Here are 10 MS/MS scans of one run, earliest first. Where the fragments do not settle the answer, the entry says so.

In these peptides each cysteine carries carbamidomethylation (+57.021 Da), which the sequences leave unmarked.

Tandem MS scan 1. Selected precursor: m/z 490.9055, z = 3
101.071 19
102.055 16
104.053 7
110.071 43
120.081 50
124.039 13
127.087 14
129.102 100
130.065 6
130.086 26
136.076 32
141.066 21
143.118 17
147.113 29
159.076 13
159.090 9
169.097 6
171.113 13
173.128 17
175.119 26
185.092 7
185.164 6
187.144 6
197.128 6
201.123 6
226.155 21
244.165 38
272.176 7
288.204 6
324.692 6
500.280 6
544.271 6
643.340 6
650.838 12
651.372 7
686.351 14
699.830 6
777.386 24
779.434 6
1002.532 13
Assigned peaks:
m/z 102.055: immonium E
m/z 110.071: immonium H
m/z 120.081: immonium F
m/z 129.102: y1-H2O
m/z 130.086: y1-NH3
m/z 147.113: y1
m/z 159.076: a2
m/z 226.155: y2-H2O
m/z 244.165: y2
m/z 544.271: y5
m/z 643.340: y6
m/z 699.830: y12++
Likeliest peptide: ADENHFLVDNAPK as its M+1 isotope [highly likely]

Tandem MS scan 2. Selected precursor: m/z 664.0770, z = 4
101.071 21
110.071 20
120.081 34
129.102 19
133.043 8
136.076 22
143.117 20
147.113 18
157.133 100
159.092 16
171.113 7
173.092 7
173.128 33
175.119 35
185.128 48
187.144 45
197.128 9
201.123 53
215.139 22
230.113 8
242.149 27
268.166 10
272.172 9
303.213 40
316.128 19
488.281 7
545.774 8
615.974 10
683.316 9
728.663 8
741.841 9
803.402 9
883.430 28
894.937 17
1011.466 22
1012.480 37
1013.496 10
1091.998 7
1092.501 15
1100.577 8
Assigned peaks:
m/z 110.071: immonium H
m/z 120.081: immonium F
m/z 133.043: immonium C(cam)
m/z 136.076: immonium Y
m/z 157.133: a2
m/z 175.119: y1
m/z 185.128: b2
m/z 303.213: y2
m/z 894.937: y15++
m/z 1091.998: y18++
m/z 1092.501: y18++ iso1
m/z 1100.577: y9
Likeliest peptide: AIATLCFSPSHETHLFTASYDKR as its M+1 isotope [highly likely]

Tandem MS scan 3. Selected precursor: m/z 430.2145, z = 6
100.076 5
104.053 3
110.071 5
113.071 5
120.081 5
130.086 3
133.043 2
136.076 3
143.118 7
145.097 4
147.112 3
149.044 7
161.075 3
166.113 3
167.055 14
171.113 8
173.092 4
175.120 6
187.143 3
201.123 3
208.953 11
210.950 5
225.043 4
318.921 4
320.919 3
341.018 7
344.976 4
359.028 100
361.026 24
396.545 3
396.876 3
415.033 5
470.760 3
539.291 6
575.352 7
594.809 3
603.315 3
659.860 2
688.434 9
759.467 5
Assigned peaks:
m/z 104.053: immonium M
m/z 110.071: immonium H
m/z 133.043: immonium C(cam)
m/z 145.097: a2
m/z 166.113: y2++
m/z 173.092: b2
m/z 175.120: y1
m/z 470.760: y7++
m/z 539.291: y8++
m/z 594.809: y9-NH3++
m/z 603.315: y9++
m/z 659.860: y10++
Likeliest peptide: ATGMCPHDIATTLQHLHMIDRR as its M+2 isotope [highly likely]

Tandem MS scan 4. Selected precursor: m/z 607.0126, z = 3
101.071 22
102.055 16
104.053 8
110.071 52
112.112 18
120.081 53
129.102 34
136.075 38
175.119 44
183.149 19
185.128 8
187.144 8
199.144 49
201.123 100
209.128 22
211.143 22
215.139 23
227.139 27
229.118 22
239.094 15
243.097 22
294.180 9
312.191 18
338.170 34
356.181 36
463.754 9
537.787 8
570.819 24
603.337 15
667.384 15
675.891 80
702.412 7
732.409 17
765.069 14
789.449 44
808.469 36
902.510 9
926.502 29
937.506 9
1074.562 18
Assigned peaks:
m/z 102.055: immonium E
m/z 110.071: immonium H
m/z 112.112: a1
m/z 175.119: y1
m/z 183.149: internal IP-CO
m/z 187.144: internal LT-CO
m/z 199.144: a2
m/z 209.128: b2-H2O
m/z 211.143: internal IP
m/z 215.139: internal LT
m/z 227.139: b2
m/z 294.180: internal PLT-H2O
m/z 312.191: internal PLT
m/z 338.170: b3-H2O
m/z 356.181: b3
m/z 463.754: y8++
m/z 570.819: y10++
m/z 603.337: y5
m/z 667.384: y12-NH3++
m/z 675.891: y12++
m/z 702.412: y6
m/z 789.449: y7
m/z 926.502: y8
Likeliest peptide: (+26.02)-LSEIPLTLHSVSELVR [highly likely]

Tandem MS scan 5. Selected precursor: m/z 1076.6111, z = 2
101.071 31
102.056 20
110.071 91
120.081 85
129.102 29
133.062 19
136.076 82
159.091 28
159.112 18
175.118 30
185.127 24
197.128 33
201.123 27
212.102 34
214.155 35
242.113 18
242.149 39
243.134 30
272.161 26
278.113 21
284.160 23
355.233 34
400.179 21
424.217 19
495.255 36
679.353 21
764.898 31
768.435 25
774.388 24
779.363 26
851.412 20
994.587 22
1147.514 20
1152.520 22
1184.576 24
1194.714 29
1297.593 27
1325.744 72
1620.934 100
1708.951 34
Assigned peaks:
m/z 110.071: immonium H
m/z 129.102: y1-H2O
m/z 185.127: b2
m/z 272.161: b3
m/z 284.160: internal SPV
m/z 768.435: y7
m/z 994.587: y9
m/z 1194.714: y11
m/z 1325.744: y12
m/z 1620.934: y15
Likeliest peptide: LASTASPVVMSLLLNLGSHIK as its M+1 isotope [highly likely]

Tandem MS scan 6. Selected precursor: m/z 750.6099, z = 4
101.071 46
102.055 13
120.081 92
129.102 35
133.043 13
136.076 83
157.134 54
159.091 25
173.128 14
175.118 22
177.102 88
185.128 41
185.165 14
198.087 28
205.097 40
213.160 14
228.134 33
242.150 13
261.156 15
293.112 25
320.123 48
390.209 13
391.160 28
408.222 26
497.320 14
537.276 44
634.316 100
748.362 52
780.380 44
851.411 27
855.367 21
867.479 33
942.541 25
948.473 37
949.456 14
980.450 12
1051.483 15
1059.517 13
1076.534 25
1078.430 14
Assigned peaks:
m/z 101.071: immonium Q
m/z 102.055: immonium E
m/z 120.081: immonium F
m/z 129.102: y1-H2O
m/z 136.076: immonium Y
m/z 157.134: internal AL-CO
m/z 177.102: a2
m/z 185.128: internal AL
m/z 185.165: internal IV-CO
m/z 205.097: b2
m/z 213.160: internal IV
m/z 228.134: internal VQ
m/z 242.150: internal LQ
m/z 261.156: y2
m/z 293.112: internal YE
m/z 320.123: b3
m/z 390.209: y3-H2O
m/z 391.160: b4
m/z 408.222: y3
m/z 634.316: y5
m/z 748.362: y6
m/z 855.367: b14++
m/z 948.473: y8
m/z 1059.517: y9-NH3
m/z 1076.534: y9
Likeliest peptide: GFDALQYQEHLDYEIVQSLNPEFNK as its M+2 isotope [highly likely]

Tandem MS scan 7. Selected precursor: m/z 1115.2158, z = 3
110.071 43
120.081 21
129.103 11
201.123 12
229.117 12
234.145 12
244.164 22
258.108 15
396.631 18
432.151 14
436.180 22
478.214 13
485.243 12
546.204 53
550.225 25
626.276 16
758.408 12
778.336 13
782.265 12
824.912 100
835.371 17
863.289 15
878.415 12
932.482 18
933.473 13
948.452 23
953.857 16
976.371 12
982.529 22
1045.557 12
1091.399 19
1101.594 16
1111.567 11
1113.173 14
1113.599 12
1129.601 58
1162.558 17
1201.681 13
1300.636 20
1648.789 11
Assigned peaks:
m/z 110.071: immonium H
m/z 120.081: immonium F
m/z 129.103: y1-H2O
m/z 244.164: y2
m/z 933.473: b9
Likeliest peptide: RKAASTCASHLAVTFLHYGCATFMYVRPK [less likely]

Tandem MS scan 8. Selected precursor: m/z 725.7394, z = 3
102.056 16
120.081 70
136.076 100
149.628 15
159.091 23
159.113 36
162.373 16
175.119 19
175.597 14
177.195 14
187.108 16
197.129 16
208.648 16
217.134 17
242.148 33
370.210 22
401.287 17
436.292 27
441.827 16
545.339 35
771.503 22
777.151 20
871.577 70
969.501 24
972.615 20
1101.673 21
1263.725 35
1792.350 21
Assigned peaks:
m/z 102.056: immonium E
m/z 120.081: immonium F
m/z 175.119: y1
m/z 242.148: b2
m/z 370.210: b3
m/z 401.287: y3
m/z 436.292: y7++
m/z 871.577: y7
m/z 972.615: y8
Likeliest peptide: IQQIAMEM(+15.99)QLTPFLILLR as its M+1 isotope [about even]; IQQIAM(+15.99)EMQLTPFLILLR as its M+1 isotope [about even]
The fragments leave the site open.

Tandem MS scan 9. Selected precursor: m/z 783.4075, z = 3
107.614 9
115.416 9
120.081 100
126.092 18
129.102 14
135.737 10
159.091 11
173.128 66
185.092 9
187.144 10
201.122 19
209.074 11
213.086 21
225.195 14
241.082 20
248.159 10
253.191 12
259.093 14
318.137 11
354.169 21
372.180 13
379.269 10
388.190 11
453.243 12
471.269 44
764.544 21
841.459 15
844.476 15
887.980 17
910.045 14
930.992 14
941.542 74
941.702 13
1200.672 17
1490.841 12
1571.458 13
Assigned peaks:
m/z 120.081: immonium F
m/z 129.102: y1-H2O
m/z 159.091: immonium W
m/z 173.128: a2
m/z 201.122: b2
m/z 248.159: y2
m/z 453.243: internal PQQV
m/z 471.269: y8++
m/z 844.476: y7
m/z 887.980: y16++
m/z 941.542: y8
Likeliest peptide: SLEGWLINAMSGFPQQVIQTK as its M+1 isotope [highly likely]

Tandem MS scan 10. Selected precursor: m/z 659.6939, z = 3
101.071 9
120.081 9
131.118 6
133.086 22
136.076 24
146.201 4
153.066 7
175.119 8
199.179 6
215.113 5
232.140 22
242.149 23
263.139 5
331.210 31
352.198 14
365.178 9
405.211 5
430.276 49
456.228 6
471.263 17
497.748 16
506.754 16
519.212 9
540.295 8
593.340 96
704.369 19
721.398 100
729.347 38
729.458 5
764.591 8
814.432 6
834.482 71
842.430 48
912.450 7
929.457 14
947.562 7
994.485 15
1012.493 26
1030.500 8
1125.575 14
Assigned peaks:
m/z 101.071: immonium Q
m/z 136.076: immonium Y
m/z 175.119: y1
m/z 215.113: y2-NH3
m/z 232.140: y2
m/z 242.149: internal LQ
m/z 263.139: internal YV
m/z 331.210: y3
m/z 405.211: internal LQY
m/z 430.276: y4
m/z 471.263: b4
m/z 519.212: internal LM(+15.99)EE
m/z 593.340: y5
m/z 704.369: y6-NH3
m/z 721.398: y6
m/z 729.347: b6
m/z 814.432: a7
m/z 834.482: y7
m/z 842.430: b7
m/z 929.457: b8
m/z 947.562: y8
m/z 1012.493: b9-H2O
m/z 1030.500: b9
m/z 1125.575: b10-H2O
Likeliest peptide: PLLM(+15.99)EEISTILQYVVGR [almost certain]

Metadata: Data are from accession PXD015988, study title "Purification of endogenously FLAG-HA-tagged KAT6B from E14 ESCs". Material from Mus musculus was analysed. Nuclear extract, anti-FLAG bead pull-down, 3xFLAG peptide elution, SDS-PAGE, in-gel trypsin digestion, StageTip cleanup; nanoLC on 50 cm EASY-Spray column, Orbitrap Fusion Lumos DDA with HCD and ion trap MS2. Sample conditions: strain: E14 embryonic stem cells; material: nuclear extract; genotype: endogenous N-terminal FLAG-HA-tagged Kat6b; treatment: FLAG affinity purification, bait KAT6B; extract: anti-FLAG pull-down eluate, in-gel trypsin digest. Digestion: trypsin. Instrument used: Orbitrap Fusion Lumos. Fragmentation used: HCD.